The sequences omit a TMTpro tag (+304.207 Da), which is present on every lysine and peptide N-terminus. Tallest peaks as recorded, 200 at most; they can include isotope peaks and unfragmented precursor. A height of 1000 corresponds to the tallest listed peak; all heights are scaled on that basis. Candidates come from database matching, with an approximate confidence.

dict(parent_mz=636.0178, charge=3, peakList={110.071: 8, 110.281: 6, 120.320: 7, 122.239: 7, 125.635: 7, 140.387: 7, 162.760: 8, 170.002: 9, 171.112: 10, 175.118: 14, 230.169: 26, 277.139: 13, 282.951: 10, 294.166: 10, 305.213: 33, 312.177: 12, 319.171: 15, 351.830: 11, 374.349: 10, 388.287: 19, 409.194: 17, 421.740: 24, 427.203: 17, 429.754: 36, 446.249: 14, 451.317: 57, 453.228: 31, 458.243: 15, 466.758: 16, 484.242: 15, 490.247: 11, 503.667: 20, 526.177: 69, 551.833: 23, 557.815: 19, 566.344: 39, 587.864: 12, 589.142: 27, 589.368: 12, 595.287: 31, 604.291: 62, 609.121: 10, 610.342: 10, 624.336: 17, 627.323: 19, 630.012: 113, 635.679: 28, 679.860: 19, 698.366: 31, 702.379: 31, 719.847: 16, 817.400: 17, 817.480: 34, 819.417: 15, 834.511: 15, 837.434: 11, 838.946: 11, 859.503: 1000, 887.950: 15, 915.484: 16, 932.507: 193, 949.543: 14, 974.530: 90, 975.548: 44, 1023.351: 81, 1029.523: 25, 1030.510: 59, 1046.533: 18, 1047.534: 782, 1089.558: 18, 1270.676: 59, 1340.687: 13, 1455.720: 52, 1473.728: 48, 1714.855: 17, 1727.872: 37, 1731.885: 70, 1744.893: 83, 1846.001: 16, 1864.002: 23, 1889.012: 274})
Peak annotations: 110.071 is immonium H, 294.166 is internal HR, 305.213 is whole tag, 409.194 is internal DHR, 421.740 is y4-NH3(2+), 451.317 is y1, 458.243 is b5-NH3(2+), 466.758 is b5(2+), 566.344 is y2, 589.368 is b2, 630.012 is parent-H2O(3+), 719.847 is b9-NH3(2+), 817.480 is b4, 859.503 is y4, 915.484 is b5-NH3, 932.507 is b5, 974.530 is y5, 1029.523 is b6-H2O, 1030.510 is b6-NH3, 1047.534 is b6, 1089.558 is y6, 1340.687 is b8, 1455.720 is b9
Peptide call: QRVEDDHRDK (99%)
Theoretical neutral mass: 1905.0314 Da; Precursor error: +0.1 ppm; Bond coverage: 6 of 9; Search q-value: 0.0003; Protein: Microtubule-associated protein (Map4, A0A0G2JFH2); Precursor neutral mass: 1905.032 Da

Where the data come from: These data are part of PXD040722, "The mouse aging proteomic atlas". In terms of species, the sample is from Mus musculus. Sample conditions: strain: C57BL/6J; genotype: wild type; mixed in run: ages 6, 15, 24 and 30 months. The sample was digested using trypsin. Analysis was carried out on Orbitrap Fusion Lumos.